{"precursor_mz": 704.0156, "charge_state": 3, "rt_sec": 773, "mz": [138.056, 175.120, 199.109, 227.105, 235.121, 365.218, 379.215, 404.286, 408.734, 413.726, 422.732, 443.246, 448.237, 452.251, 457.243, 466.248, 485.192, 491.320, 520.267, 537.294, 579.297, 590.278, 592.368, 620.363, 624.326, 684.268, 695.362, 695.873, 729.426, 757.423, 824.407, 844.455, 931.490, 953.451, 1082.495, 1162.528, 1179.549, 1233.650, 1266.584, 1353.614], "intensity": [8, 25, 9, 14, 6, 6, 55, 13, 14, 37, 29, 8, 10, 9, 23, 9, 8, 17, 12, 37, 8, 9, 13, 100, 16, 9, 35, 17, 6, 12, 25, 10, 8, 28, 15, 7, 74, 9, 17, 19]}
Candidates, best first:
1. [TMTpro]-VSEHSSPEEEASPHQR	near certain, 99%
Modifications: a TMTpro tag on the N-terminus; Formula: C81[13C]7H137N25[15N]2O33; Theoretical neutral mass: 2109.0048 Da; Precursor error: +9.6 ppm; Matched intensity: 89%; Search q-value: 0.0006; Residues whose order the peaks leave open: P13-Q15
Fragment assignments:
y_1 175.120
y_4 537.294
y_5 624.326
y_6 695.362
y_7 824.407
y_8 953.451
y_9 1082.495
y_10 1179.549
y_10^2 590.278
y_11 1266.584
y_12 1353.614
b_1 404.286
b_2 491.320
b_3 620.363
b_4 757.423
b_4^2 379.215
b_5 844.455
b_5^2 422.732
b_6 931.490
b_6^2 466.248
b_8^2 579.297
y_4-NH3 520.267
y_10-NH3 1162.528
b_5-H2O^2 413.726
b_6-H2O^2 457.243
a_3 592.368
a_4 729.426
int(PE-CO) 199.109
int(PE) 227.105
int(PH) 235.121
int(PEEE) 485.192

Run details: Organism(s): Mus musculus. The study examines how protein solubility changes in mouse neocortex during aging, profiling the insoluble proteome (insolubilome) as a readout of proteostasis. Neocortex tissue fractions from mice of different ages were labelled with 18-plex TMT, pooled and fractionated, so every run contains all conditions. Sample details: run type: fraction series; material: neocortex; fraction: basic pH fraction 20. Peptides were generated by digestion with trypsin. Instrument: Orbitrap Exploris 480 (fragmentation by HCD).